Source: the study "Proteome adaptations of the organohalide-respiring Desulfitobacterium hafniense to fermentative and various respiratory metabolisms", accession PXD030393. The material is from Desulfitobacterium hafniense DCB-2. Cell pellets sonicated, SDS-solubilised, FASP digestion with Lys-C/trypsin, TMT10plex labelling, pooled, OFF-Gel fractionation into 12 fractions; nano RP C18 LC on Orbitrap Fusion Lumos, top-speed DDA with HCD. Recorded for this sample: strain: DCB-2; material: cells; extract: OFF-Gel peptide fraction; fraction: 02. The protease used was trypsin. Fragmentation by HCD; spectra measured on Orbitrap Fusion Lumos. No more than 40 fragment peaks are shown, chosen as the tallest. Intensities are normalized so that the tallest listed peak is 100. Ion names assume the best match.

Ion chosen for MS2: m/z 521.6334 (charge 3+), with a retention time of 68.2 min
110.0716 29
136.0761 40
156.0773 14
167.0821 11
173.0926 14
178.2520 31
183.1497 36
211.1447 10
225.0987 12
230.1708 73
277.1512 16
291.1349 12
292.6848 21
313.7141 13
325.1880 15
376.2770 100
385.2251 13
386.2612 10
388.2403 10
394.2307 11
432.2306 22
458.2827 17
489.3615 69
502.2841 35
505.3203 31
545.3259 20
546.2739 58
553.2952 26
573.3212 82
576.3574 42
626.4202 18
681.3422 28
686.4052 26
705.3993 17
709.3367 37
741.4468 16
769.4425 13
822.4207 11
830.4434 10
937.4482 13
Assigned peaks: 376.2770 y1; 505.3203 y2; 576.3574 y3; 705.3993 y4; 388.2403 b2; 502.2841 b3; 573.3212 b4; 686.4052 b5; 769.4425 b6-H2O; 545.3259 a4; 230.1708 intact tag
Candidate peptides:
#1 [TMT6plex]-ASNALTAEAEK[TMT6plex]: 0.99
Formula: C61[13C]8H117N15[15N]2O23
Calculated monoisotopic mass: 1561.8717 Da
Explained intensity: 42%
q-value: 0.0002
Species: Desulfitobacterium hafniense
Neutral mass: 1561.878 Da